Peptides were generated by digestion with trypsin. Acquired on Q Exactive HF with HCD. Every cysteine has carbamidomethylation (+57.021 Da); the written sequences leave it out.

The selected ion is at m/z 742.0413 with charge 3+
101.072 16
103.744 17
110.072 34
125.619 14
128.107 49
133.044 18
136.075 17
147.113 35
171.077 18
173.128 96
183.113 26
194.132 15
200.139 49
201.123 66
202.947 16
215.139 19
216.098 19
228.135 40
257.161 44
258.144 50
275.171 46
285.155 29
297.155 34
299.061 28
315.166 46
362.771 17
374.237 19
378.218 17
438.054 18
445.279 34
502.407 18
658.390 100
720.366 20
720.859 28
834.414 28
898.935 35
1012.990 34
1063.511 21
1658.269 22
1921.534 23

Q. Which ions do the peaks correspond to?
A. 147.113 -> y1 +K, 275.171 -> y2 +Q, 374.237 -> y3 +V, 445.279 -> y4 +A, 658.390 -> y7 +GGV, 720.366 -> y14(2+), 834.414 -> y16(2+) +VE, 898.935 -> y17(2+) +E, 201.123 -> b2 +VT, 315.166 -> b3 +N, 257.161 -> y2-H2O, 258.144 -> y2-NH3, 183.113 -> b2-H2O, 297.155 -> b3-H2O, 173.128 -> a2, 200.139 -> internal NI-CO, 216.098 -> internal TN, 228.135 -> internal NI, 285.155 -> internal GGVA, 101.072 -> imm Q, 110.072 -> imm H

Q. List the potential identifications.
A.
1) VTNIEVEHADTDEIGGVAVQK 99%

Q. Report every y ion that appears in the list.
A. y1, y2, y3, y4, y7, y14, y16 and y17.

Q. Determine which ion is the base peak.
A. For m/z 658.390, the assignment is y7: the last 7 residues (GGVAVQK), charge 1+.

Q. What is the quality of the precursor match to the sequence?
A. The calculated m/z equals 742.0412; accordingly, the error equals +0.1 ppm.

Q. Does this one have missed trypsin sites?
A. Count: 0.